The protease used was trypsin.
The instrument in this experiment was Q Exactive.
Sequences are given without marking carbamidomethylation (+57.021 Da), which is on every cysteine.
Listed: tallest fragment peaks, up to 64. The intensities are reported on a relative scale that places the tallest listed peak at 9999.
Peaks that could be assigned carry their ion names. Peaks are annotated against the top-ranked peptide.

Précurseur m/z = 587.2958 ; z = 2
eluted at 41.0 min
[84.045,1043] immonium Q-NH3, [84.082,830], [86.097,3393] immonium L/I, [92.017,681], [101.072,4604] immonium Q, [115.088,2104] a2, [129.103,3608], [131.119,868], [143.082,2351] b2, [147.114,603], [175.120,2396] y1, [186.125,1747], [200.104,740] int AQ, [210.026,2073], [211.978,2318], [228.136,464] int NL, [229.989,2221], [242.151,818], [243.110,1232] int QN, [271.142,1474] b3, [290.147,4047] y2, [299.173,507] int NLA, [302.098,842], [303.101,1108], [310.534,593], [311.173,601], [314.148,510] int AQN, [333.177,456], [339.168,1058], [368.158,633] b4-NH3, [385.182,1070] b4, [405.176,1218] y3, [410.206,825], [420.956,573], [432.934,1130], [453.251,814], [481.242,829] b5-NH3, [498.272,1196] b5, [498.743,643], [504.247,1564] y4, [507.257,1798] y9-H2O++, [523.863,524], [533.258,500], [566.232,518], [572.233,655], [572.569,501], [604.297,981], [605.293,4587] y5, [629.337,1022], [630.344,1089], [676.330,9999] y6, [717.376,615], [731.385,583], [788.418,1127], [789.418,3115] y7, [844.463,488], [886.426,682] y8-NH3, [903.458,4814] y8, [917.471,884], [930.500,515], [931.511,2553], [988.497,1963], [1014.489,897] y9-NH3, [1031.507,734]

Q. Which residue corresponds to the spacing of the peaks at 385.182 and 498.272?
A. Measured gap 113.090 versus residue mass 113.084: a match to leucine or isoleucine (L/I).

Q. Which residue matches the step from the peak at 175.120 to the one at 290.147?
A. The gap equals 115.027 and corresponds to aspartate (D), which has a residue mass of 115.027.

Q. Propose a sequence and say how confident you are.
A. AAQNLATVDDR (confidence 99%)

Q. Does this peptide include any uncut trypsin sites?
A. Missed cleavages: none.

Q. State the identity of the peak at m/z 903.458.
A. That peak, m/z 903.458, is y8: the last 8 residues (NLATVDDR), charge 1+.

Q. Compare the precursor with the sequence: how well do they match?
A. Computed m/z 587.2966, giving -1.3 ppm error.